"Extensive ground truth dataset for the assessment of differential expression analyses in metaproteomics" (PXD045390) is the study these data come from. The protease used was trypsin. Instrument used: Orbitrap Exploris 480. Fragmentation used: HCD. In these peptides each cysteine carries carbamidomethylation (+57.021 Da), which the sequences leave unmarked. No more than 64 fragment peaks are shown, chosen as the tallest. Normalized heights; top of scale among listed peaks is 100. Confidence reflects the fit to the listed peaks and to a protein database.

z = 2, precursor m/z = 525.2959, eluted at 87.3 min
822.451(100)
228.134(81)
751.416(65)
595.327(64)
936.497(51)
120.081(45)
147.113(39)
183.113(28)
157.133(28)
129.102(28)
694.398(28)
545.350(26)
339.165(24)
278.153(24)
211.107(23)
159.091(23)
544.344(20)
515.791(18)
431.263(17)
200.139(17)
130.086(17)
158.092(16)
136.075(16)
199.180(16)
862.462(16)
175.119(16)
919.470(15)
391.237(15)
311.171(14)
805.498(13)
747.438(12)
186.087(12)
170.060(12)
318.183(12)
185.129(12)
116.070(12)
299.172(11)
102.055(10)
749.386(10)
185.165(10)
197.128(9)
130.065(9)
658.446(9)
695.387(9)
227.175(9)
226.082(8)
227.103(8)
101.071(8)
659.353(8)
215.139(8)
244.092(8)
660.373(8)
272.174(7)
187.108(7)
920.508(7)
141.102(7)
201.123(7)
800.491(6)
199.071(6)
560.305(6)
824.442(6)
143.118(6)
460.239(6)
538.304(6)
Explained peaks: 147.113 (y1), 278.153 (y2), 391.237 (y3), 538.304 (y4), 595.327 (y5), 694.398 (y6), 751.416 (y7), 822.451 (y8), 936.497 (y9), 228.134 (b2), 299.172 (b3), 659.353 (b7), 129.102 (y1-H2O), 130.086 (y1-NH3), 919.470 (y9-NH3), 460.239 (y9-NH3++), 211.107 (b2-NH3), 339.165 (b4-NH3), 200.139 (a2), 158.092 (internal NA-CO), 186.087 (internal NA), 318.183 (internal GFL), 120.081 (Imm-F)
What it could be:
1) LNAGVGFLMK [0.99]
Modified residues: none
Molecular formula: C48H80N12O12S
Calculated mass: 1048.5739 Da
Share of listed intensity explained: 59%
Bonds covered: 9 of 9
Observed mass: 1048.577 Da